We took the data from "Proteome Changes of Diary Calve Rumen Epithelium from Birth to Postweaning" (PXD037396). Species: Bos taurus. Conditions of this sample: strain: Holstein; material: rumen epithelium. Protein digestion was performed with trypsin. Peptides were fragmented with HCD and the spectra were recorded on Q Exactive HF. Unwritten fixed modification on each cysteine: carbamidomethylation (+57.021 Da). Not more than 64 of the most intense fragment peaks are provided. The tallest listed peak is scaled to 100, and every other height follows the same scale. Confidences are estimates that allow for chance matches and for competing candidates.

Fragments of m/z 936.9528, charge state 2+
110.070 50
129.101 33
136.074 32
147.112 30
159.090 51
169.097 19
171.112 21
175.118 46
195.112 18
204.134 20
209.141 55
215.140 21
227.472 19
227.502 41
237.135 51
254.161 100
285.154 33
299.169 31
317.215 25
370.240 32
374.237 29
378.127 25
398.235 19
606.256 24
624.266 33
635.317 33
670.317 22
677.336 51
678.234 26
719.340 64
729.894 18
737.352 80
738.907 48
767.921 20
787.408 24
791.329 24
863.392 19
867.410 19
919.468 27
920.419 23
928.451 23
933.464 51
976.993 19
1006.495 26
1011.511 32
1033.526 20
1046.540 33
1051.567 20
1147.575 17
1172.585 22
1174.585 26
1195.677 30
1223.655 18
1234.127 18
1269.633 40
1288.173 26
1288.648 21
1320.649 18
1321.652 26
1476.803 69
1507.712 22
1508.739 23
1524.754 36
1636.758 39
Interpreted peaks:
m/z 175.118: y1 +R
m/z 677.336: y6
m/z 1006.495: y9 +LTN[+0.9840]
m/z 1321.652: y12 +ESV
m/z 1507.712: y13 +W
m/z 1636.758: y14 +E
m/z 237.135: b2 +HV
m/z 867.410: b7
m/z 1174.585: y11-H2O
m/z 209.141: a2
m/z 110.070: imm H
m/z 159.090: imm W
ID: HVEWESVLTN[+0.9840]TAGCLR (moderate)
Precursor neutral mass: 1871.891 Da